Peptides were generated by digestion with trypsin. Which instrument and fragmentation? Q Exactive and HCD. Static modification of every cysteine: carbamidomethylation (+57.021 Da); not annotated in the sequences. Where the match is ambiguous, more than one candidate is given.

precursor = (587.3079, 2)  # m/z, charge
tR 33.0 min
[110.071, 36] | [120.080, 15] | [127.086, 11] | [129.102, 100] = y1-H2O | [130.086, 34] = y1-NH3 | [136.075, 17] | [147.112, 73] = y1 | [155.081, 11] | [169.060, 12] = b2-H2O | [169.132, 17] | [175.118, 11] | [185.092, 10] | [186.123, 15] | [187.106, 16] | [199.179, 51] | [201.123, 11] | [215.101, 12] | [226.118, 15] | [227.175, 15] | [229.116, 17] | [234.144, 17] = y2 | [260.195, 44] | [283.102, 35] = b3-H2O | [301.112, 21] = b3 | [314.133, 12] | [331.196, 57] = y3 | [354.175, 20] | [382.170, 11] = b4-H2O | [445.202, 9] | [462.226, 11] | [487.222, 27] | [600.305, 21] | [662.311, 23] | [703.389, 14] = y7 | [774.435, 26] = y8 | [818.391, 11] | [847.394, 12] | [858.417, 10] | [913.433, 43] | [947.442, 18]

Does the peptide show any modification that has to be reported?
The answer is no.

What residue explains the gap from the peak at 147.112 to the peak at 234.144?
The gap amounts to 87.032; the matching residue is serine (S) at residue mass 87.032.

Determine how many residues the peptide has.
The peptide is 12 residues long.

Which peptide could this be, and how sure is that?
1. EGNVATGLTPSK (near certain)

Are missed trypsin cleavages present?
None present.

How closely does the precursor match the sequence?
Theory gives m/z 587.3091; the error is then -2.1 ppm.

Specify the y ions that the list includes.
y1, y2, y3, y7 and y8.